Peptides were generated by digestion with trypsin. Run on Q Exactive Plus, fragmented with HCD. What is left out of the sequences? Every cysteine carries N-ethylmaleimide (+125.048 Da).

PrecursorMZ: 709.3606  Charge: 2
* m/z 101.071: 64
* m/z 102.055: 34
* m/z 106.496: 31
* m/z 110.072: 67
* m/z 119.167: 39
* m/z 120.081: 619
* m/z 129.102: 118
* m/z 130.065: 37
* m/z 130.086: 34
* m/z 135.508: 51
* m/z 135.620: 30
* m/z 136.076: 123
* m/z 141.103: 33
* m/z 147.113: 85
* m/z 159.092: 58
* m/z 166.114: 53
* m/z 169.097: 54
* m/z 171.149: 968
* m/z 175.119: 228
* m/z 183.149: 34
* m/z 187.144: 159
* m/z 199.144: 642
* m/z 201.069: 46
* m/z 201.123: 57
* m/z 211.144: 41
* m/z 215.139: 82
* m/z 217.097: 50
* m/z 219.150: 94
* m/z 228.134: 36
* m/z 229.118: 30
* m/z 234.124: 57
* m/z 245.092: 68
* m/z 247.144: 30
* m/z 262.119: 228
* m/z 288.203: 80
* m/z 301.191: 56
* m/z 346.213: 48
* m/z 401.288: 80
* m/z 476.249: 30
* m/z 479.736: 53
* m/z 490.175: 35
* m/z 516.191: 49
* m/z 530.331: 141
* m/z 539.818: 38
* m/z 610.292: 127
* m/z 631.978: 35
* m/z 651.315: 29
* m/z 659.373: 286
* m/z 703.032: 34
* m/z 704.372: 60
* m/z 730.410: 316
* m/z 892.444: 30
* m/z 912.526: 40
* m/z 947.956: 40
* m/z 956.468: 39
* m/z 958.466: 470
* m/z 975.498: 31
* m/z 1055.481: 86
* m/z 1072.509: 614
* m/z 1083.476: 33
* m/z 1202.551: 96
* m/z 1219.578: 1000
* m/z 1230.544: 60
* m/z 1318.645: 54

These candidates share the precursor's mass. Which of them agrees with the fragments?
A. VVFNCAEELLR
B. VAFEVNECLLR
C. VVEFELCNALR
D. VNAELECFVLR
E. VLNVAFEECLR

Candidate A. b and y ions matched to peaks: 14 for A, 4 for B, 6 for C, 3 for D and 3 for E.

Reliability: very high, 99%
Fragment assignments:
  102.055 imm. E
  120.081 imm. F
  171.149 a2
  175.119 y1
  199.144 b2
  219.150 int(VF-CO)
  234.124 int(FN-CO)
  247.144 int(VF)
  262.119 int(FN)
  288.203 y2
  346.213 b3
  401.288 y3
  479.736 y7²⁺
  490.175 int(FNC)
  530.331 y4
  610.292 y9²⁺
  651.315 y10-NH3²⁺
  659.373 y5
  730.410 y6
  958.466 y7
  1055.481 y8-NH3
  1072.509 y8
  1202.551 y9-NH3
  1219.578 y9
  1318.645 y10